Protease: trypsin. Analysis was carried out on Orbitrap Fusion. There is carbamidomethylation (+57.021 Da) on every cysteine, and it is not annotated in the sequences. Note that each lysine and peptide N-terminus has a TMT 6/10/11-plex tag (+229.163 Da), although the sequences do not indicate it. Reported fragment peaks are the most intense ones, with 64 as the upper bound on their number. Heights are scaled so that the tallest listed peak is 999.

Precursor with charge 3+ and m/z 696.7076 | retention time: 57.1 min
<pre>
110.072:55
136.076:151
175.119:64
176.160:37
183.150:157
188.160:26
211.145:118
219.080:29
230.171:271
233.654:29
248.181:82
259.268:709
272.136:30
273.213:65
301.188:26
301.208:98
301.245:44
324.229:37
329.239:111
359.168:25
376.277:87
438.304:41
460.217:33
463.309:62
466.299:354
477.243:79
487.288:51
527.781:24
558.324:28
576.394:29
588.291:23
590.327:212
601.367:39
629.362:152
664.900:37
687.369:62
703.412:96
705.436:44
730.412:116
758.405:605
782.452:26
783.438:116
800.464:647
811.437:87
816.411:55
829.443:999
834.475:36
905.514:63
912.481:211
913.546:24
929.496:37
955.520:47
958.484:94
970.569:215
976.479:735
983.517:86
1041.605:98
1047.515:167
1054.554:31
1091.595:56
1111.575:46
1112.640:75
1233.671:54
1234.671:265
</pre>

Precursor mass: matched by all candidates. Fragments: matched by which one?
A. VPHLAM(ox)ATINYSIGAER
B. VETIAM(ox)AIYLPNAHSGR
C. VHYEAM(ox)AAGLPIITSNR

C (VHYEAM(ox)AAGLPIITSNR). A count of matched b and y ions gives 2 for A, 2 for B and 18 for C.

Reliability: very strong, 99%
Assignments:
- 110.072: imm H
- 136.076: imm Y
- 175.119: y1
- 183.150: LP-CO internal
- 211.145: LP internal
- 219.080: AM(ox) internal
- 230.171: cleaved tag
- 233.654: b2++
- 272.136: y2-NH3
- 301.245: a1
- 324.229: LPI internal
- 329.239: b1
- 359.168: y3-NH3
- 438.304: a2
- 460.217: y4-NH3
- 466.299: b2
- 477.243: y4
- 588.291: b9++
- 590.327: y5
- 601.367: a3
- 629.362: b3
- 703.412: y6
- 730.412: a4
- 758.405: b4
- 782.452: y7-H2O
- 783.438: y7-NH3
- 800.464: y7
- 811.437: b5-H2O
- 829.443: b5
- 912.481: b6-CH4SO
- 913.546: y8
- 970.569: y9
- 976.479: b6
- 983.517: b7-CH4SO
- 1041.605: y10
- 1047.515: b7
- 1054.554: b8-CH4SO
- 1111.575: b9-CH4SO
- 1112.640: y11